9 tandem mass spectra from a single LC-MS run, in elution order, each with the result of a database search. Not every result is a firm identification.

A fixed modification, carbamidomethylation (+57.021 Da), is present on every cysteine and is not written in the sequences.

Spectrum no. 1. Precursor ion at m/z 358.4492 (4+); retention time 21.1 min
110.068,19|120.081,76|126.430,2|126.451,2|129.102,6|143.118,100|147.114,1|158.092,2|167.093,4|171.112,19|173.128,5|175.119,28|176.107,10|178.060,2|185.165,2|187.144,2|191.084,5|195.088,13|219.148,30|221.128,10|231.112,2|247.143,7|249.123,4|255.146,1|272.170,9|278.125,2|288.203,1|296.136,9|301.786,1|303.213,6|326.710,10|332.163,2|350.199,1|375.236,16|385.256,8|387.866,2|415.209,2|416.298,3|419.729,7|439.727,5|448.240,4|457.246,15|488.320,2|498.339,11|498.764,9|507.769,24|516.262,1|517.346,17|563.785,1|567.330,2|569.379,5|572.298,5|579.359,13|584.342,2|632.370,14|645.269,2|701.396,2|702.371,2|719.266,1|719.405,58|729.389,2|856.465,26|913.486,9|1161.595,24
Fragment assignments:
* 120.081 = imm F
* 143.118 = a2
* 158.092 = y1-NH3
* 167.093 = int GH-CO
* 171.112 = b2
* 175.119 = y1
* 195.088 = int GH
* 219.148 = int VF-CO
* 221.128 = int FT-CO
* 231.112 = int FT-H2O
* 247.143 = int VF
* 249.123 = int FT
* 278.125 = int TGH-H2O
* 296.136 = int TGH
* 303.213 = y2
* 387.866 = y10^3+
* 416.298 = y3
* 419.729 = y7-H2O^2+
* 448.240 = y8-H2O^2+
* 457.246 = y8^2+
* 498.764 = y9-H2O^2+
* 507.769 = y9^2+
* 517.346 = y4
* 572.298 = y10-H2O^2+
* 632.370 = y5
* 701.396 = y6-H2O
* 702.371 = y6-NH3
* 719.405 = y6
* 856.465 = y7
* 913.486 = y8
* 1161.595 = y10
Matches: {"GLVFTGHSDTLKR": "99%"}
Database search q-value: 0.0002

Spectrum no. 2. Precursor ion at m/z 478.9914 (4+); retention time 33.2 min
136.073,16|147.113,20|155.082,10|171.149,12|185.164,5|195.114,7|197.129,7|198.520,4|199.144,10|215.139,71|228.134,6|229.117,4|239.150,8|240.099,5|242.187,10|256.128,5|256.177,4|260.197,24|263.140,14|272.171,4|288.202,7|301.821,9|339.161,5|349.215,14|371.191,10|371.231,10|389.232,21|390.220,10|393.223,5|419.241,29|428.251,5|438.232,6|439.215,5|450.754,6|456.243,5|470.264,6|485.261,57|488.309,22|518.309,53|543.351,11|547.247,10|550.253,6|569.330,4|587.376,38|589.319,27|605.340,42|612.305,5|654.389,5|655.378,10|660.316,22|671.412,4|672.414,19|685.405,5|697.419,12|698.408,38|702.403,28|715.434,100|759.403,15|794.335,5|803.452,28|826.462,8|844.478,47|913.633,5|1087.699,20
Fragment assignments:
* 242.187 = b2
* 263.140 = y2
* 419.241 = y3
* 428.251 = b4
* 518.309 = y4
* 605.340 = y5
Matches: {"LKADPEHVSEDSSVRPF": "90%"}
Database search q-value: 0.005

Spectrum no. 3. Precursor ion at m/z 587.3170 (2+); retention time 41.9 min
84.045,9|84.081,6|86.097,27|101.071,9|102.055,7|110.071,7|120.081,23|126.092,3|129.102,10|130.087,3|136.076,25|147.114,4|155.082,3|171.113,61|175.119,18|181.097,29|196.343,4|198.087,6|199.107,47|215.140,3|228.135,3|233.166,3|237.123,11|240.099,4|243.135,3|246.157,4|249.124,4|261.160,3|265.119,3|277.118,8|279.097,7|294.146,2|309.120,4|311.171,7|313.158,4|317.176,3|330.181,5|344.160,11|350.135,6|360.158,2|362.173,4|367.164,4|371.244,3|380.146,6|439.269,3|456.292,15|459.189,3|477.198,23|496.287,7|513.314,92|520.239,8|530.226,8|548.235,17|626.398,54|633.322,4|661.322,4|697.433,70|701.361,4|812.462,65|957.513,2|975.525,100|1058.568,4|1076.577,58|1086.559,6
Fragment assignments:
* 86.097 = imm L/I
* 136.076 = imm Y
* 155.082 = int GP
* 171.113 = a2
* 175.119 = y1
* 181.097 = b2-H2O
* 199.107 = b2
* 237.123 = int TY-CO
* 246.157 = y2
* 265.119 = int TY
* 279.097 = int YD
* 344.160 = b3-H2O
* 350.135 = int YDA
* 362.173 = b3
* 380.146 = int TYD
* 439.269 = y4-NH3
* 456.292 = y4
* 459.189 = b4-H2O
* 477.198 = b4
* 496.287 = y5-NH3
* 513.314 = y5
* 520.239 = a5
* 530.226 = b5-H2O
* 548.235 = b5
* 626.398 = y6
* 633.322 = a6
* 661.322 = b6
* 697.433 = y7
* 812.462 = y8
* 957.513 = y9-H2O
* 975.525 = y9
* 1058.568 = y10-H2O
* 1076.577 = y10
Matches: {"PTYDAIGPIAR": "99%"}
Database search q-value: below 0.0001

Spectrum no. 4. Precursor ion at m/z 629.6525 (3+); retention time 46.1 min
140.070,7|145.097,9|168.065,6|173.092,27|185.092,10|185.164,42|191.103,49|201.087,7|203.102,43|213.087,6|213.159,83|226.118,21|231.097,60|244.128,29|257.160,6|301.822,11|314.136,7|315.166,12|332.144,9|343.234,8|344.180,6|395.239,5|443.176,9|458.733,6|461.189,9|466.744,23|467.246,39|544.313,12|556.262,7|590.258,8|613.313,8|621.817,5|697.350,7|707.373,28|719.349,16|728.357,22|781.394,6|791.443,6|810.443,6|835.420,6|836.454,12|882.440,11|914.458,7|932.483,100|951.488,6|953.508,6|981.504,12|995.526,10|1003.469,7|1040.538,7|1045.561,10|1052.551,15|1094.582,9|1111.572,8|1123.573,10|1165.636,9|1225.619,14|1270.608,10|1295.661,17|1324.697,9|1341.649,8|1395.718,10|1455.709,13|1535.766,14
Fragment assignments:
* 173.092 = y2-H2O
* 191.103 = y2
* 203.102 = a2
* 213.087 = b2-H2O
* 231.097 = b2
* 244.128 = y3-H2O
* 314.136 = b3-H2O
* 315.166 = y4-H2O
* 332.144 = b3
* 344.180 = int TEL
* 443.176 = b4-H2O
* 461.189 = b4
* 556.262 = b5-H2O
* 719.349 = b15-H2O^2+
* 728.357 = b15^2+
* 1003.469 = b9
* 1295.661 = y15-H2O
* 1455.709 = b15
Matches: {"TETELTDGRGPIAGGVAATA": "90%"}
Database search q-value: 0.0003

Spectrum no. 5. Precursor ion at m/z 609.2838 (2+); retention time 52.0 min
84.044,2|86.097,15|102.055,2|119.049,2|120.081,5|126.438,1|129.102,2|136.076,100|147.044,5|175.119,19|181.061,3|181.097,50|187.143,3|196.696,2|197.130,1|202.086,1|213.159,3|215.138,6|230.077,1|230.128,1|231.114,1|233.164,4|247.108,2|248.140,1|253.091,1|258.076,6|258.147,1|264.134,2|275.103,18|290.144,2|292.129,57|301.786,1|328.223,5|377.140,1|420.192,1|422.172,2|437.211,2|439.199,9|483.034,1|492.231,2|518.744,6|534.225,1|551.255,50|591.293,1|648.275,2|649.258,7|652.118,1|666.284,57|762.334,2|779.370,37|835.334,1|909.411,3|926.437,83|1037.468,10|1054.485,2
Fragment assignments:
* 84.044 = imm Q-NH3
* 86.097 = imm L/I
* 120.081 = imm F
* 136.076 = imm Y
* 175.119 = y1
* 230.077 = int N[Deamidated]N
* 264.134 = a2
* 275.103 = b2-NH3
* 290.144 = y2
* 292.129 = b2
* 420.192 = y3-NH3
* 422.172 = b3-NH3
* 437.211 = y3
* 439.199 = b3
* 518.744 = y8-H2O^2+
* 534.225 = y4-NH3
* 551.255 = y4
* 648.275 = y5-H2O
* 649.258 = y5-NH3
* 666.284 = y5
* 762.334 = y6-NH3
* 779.370 = y6
* 909.411 = y7-NH3
* 926.437 = y7
* 1037.468 = y8-NH3
* 1054.485 = y8
Matches: {"YQFLN[Deamidated]NFDR": "99%"}
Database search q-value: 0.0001

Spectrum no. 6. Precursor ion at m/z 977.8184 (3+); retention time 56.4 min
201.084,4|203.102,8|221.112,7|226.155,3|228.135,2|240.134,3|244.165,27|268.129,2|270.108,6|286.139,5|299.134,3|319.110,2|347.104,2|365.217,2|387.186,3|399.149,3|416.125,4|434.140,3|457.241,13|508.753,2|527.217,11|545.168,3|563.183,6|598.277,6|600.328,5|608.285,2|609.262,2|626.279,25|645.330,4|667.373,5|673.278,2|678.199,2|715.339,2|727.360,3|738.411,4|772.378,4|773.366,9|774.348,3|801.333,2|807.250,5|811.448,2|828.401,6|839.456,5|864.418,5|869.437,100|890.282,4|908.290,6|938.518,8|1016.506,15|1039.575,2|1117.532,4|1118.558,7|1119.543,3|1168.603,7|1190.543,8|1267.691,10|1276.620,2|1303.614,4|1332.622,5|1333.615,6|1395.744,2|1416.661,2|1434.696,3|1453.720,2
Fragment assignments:
* 203.102 = y2-H2O
* 221.112 = y2
* 240.134 = int APA
* 457.241 = b5
* 667.373 = b7
* 738.411 = b8
* 839.456 = b9
* 864.418 = y9
* 938.518 = b10
* 1039.575 = b11
* 1118.558 = b23^2+
* 1168.603 = b12
* 1267.691 = b13
* 1333.615 = y14-H2O
* 1395.744 = b14
Matches: {"GKGDVPIATVTEVQGQAEESAPAATTTTTT": "90%"}
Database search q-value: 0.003

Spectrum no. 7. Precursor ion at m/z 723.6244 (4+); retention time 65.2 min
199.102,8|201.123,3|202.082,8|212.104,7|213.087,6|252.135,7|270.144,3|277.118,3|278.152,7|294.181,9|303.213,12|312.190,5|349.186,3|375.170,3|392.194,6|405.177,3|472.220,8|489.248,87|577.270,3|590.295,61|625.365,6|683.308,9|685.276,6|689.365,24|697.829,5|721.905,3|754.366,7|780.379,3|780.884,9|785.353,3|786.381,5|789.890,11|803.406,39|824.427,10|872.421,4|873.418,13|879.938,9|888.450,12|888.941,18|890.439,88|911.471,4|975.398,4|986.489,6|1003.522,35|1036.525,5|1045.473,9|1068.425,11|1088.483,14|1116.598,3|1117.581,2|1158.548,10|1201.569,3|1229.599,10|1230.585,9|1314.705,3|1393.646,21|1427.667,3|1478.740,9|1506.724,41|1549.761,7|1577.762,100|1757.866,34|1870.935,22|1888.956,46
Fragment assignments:
* 201.123 = int IS
* 202.082 = int SN
* 212.104 = int PN
* 213.087 = int PN[Deamidated]
* 252.135 = int APT-H2O
* 270.144 = int APT
* 278.152 = y2
* 294.181 = int PTI-H2O
* 312.190 = int PTI
* 349.186 = b3
* 375.170 = y3-NH3
* 392.194 = y3
* 472.220 = y4-NH3
* 489.248 = y4
* 590.295 = y5
* 689.365 = y6
* 780.379 = b14-H2O^2+
* 780.884 = b14-NH3^2+
* 786.381 = y7-NH3
* 803.406 = y7
* 824.427 = b7
* 872.421 = y8-H2O
* 873.418 = y8-NH3
* 888.450 = b16^2+
* 890.439 = y8
* 986.489 = y9-NH3
* 1003.522 = y9
* 1116.598 = y10
* 1314.705 = y12
* 1393.646 = b12
* 1478.740 = a13
* 1506.724 = b13
* 1577.762 = b14
* 1757.866 = b16-H2O
* 1870.935 = b17-H2O
* 1888.956 = b17
Matches: {"GYKPSKYPN[Deamidated]GNWIAPTIISNVTPNMK": "85%", "GYKPSKYPNGN[Deamidated]WIAPTIISNVTPNMK": "10%"}
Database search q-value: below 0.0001

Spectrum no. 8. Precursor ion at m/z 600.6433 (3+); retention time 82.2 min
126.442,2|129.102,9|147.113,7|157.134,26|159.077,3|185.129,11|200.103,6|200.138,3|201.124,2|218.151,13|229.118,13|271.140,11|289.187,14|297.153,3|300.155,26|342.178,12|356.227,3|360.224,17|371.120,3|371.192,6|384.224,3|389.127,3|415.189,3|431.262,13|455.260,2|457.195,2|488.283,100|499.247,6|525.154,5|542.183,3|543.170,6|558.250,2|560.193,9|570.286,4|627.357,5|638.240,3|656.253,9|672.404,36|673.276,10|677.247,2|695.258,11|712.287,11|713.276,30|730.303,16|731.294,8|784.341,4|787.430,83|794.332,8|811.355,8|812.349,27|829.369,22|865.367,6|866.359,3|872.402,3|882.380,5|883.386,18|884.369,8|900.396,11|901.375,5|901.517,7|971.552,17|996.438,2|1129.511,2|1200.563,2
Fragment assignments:
* 129.102 = y1-H2O
* 147.113 = y1
* 157.134 = int AI-CO
* 159.077 = int GT
* 185.129 = int AI
* 200.103 = int GAA
* 200.138 = y2-H2O
* 201.124 = y2-NH3
* 218.151 = y2
* 229.118 = int ID
* 271.140 = int GAAA
* 289.187 = y3
* 300.155 = int AID
* 342.178 = int GNLG
* 360.224 = y4
* 371.120 = b4-H2O
* 371.192 = int AIDA
* 384.224 = int NLGV
* 389.127 = b4
* 431.262 = y5
* 488.283 = y6
* 542.183 = b6-H2O
* 543.170 = b6-NH3
* 560.193 = b6
* 656.253 = b7-NH3
* 672.404 = y8
* 673.276 = b7
* 712.287 = b8-H2O
* 713.276 = b8-NH3
* 730.303 = b8
* 787.430 = y9
* 811.355 = b9-H2O
* 812.349 = b9-NH3
* 829.369 = b9
* 883.386 = b10-NH3
* 971.552 = y11
Matches: {"N[Deamidated]GTDGNLGVAIDAIGAAAAK": "90%"}
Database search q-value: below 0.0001

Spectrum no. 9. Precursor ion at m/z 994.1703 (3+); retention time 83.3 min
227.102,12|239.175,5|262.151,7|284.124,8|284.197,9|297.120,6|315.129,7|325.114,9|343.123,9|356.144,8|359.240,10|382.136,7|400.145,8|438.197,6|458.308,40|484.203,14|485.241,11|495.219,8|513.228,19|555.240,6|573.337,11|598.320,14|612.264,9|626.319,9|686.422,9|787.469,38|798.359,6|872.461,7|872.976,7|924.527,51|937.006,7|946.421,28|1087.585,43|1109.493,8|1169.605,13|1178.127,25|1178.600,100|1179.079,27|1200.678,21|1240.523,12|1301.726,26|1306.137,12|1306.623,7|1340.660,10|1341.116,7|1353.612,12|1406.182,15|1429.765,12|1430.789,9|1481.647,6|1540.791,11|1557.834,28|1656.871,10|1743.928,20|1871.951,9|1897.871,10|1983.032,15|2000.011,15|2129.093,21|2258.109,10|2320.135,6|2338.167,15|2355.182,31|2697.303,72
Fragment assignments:
* 227.102 = int PE
* 284.197 = b3
* 343.123 = int SD[Dehydrated]GT
* 356.144 = int PEE
* 359.240 = y3
* 458.308 = y4
* 484.203 = int PEEQ
* 573.337 = y5
* 598.320 = a7
* 612.264 = int PEEQQ
* 626.319 = b7
* 686.422 = y6
* 787.469 = y7
* 872.461 = y15^2+
* 924.527 = y8
* 1087.585 = y9
* 1109.493 = b11
* 1169.605 = y20-NH3^2+
* 1200.678 = y10
* 1301.726 = y11
* 1340.660 = y24-NH3^2+
* 1429.765 = y12
* 1540.791 = y13-NH3
* 1557.834 = y13
* 1743.928 = y15
* 1983.032 = y17-NH3
* 2129.093 = y18
* 2258.109 = y19
* 2338.167 = y20-NH3
* 2355.182 = y20
* 2697.303 = y24
Matches: {"GILSD[Dehydrated]GTPEEQQSVQQTLYHTIDVALR": "65%", "GILS[Dehydrated]DGTPEEQQSVQQTLYHTIDVALR": "10%", "GILSDGT[Dehydrated]PEEQQSVQQTLYHTIDVALR": "10%"}

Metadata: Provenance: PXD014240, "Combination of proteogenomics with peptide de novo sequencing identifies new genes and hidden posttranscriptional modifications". Organism: Sordaria macrospora. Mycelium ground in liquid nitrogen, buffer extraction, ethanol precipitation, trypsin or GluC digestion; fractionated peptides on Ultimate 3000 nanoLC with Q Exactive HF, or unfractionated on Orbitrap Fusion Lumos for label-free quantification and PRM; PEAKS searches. Sample details: strain: R19027 (wild type); genotype: wild type; genome: PRJNA391581; material: mycelium; time: 7 days; medium: BMM liquid medium; method: trypsin digestion, pH 8. Proteolysis: trypsin.